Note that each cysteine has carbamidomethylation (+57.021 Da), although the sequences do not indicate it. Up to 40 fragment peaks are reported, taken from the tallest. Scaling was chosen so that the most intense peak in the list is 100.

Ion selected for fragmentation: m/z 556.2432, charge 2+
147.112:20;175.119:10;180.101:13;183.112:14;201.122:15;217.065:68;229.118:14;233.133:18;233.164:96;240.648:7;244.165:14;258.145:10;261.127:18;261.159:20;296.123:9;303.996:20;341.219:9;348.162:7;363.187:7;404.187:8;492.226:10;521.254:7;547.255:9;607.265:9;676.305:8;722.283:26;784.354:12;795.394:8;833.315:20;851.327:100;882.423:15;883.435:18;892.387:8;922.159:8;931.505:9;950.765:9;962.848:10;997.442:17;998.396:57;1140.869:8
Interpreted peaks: 147.11 (y1 +K), 363.19 (y3 +SE), 492.23 (y4 +E), 607.27 (y5 +D), 722.28 (y6 +D), 851.33 (y7 +E), 998.40 (y8 +F), 261.16 (b2 +LF), 258.15 (y2-H2O), 833.32 (y7-H2O), 233.16 (a2)
Hits:
1) LFEDDESEK | 99%
Chemical formula: C47H70N10O21
Theoretical neutral mass: 1110.4717 Da
Mass error: +0.1 ppm
Matched intensity: 49%
Bond coverage: 7 of 8
Protein: Paralemmin 2 (PALM2, F1N1T3)
Location: 234-242
Observed mass: 1110.472 Da

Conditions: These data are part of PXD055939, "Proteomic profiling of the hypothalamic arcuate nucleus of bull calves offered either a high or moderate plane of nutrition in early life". The sample under study is from Bos taurus. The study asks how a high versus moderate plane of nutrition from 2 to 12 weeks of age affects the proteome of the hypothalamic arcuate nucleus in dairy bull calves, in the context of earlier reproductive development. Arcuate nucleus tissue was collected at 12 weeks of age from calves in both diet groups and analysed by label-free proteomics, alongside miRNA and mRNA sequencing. The sample: material: hypothalamic arcuate nucleus. Proteolytic enzyme: trypsin. How were the spectra acquired? On Q Exactive HF, using HCD.